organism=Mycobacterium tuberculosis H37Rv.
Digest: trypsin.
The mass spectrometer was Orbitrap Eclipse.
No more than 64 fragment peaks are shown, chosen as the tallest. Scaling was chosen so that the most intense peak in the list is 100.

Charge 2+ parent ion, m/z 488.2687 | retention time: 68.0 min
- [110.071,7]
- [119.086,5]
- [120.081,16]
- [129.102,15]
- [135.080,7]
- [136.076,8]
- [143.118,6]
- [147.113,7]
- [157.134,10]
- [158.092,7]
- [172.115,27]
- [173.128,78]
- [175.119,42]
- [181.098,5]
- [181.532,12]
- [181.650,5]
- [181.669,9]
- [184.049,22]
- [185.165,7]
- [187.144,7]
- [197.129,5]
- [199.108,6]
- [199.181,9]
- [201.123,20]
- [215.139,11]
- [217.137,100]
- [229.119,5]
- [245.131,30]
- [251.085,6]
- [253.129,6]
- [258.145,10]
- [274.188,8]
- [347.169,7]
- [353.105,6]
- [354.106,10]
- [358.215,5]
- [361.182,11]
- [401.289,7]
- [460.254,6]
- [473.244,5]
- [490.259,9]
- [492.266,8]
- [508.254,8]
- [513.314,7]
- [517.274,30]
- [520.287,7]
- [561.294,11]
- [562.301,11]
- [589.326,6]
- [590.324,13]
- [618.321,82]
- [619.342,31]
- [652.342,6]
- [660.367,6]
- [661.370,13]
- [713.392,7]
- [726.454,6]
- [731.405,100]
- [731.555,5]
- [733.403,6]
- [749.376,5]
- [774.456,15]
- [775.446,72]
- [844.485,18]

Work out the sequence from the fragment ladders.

Precursor (2+) at m/z 488.2687: neutral mass 974.523 Da.

y ladder as read from the C-terminus, with water plus a proton (19.018) as the base:
y1 175.119: +156.101 = R
y3 347.169: +172.050 = a gap that could be D + G
y4 460.254: +113.085 = L/I
y5 517.274: +57.020 = G
y6 618.321: +101.047 = T
y7 731.405: +113.084 = L/I
y8 844.485: +113.080 = L/I
How far from the last y ion to MH+? 131.05 = M

Take a proton (1.007) as the start and read the b series from the N-terminus:
b2 245.131: +244.124 = a gap that could be F + P, or L/I + M
b3 358.215: +113.084 = L/I

What the steps support is MLLTGL[gap 172.050]R; they leave the rest open. Mass does not tell L from I, so L stands for either.

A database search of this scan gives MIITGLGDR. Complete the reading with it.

GD weighs 172.048, for the gap of 172.050.
Calculated mass 974.522 Da; observed 974.523 Da.

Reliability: 0.99
Labelled peaks: y7 (731.405); a2 (217.137); y6 (618.321); y1 (175.119); b2 (245.131); y5 (517.274); y8 (844.485); internal IT (215.139); y7-H2O (713.392); y1-NH3 (158.092); internal IT-CO (187.144); y3 (347.169); y4 (460.254); internal IT-H2O (197.129); b3 (358.215)